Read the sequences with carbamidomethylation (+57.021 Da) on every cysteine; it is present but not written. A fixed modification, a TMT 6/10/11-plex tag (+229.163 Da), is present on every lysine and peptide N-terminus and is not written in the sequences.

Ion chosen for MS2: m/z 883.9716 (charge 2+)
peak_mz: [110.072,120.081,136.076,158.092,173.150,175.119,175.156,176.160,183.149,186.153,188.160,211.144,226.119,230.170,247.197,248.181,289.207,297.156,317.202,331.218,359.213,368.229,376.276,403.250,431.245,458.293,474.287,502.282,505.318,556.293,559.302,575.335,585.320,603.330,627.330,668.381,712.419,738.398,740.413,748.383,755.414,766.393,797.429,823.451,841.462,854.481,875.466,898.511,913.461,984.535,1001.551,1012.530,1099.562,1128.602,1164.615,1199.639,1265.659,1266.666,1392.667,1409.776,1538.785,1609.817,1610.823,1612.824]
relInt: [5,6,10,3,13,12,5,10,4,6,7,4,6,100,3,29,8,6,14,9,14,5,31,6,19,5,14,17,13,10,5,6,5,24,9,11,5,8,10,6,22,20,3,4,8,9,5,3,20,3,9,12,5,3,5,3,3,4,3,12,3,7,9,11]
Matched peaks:
376.276  y_1
505.318  y_2
668.381  y_3
755.414  y_4
854.481  y_5
1001.551  y_6
1164.615  y_7
1265.659  y_8
317.202  b_1
431.245  b_2
502.282  b_3
603.330  b_4
766.393  b_5
913.461  b_6
1012.530  b_7
1099.562  b_8
585.320  b_4-H2O
748.383  b_5-H2O
289.207  a_1
403.250  a_2
474.287  a_3
575.335  a_4
738.398  a_5
984.535  a_7
875.466  prec-NH3^2
120.081  immonium F
136.076  immonium Y
230.170  cleaved tag
1266.666  y_8 isotope
Interpretation: SNATYFVSYEK
Conf.: 0.99
Mods: only the fixed ones
Calculated monoisotopic mass: 1765.9292 Da
Explained intensity: 62%

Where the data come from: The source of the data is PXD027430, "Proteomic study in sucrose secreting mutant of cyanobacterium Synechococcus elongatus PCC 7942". organism=Synechococcus elongatus PCC 7942 = FACHB-805. Proteomic analysis of a Synechococcus elongatus PCC 7942 strain engineered for inducible sucrose secretion, to see how sucrose export changes the proteome. Samples were TMT-labelled and pooled, so the single run holds several conditions mixed together. Recorded for this sample: strain: PCC 7942. The protein sample was treated with trypsin for digestion. Analysis was carried out on Q Exactive HF.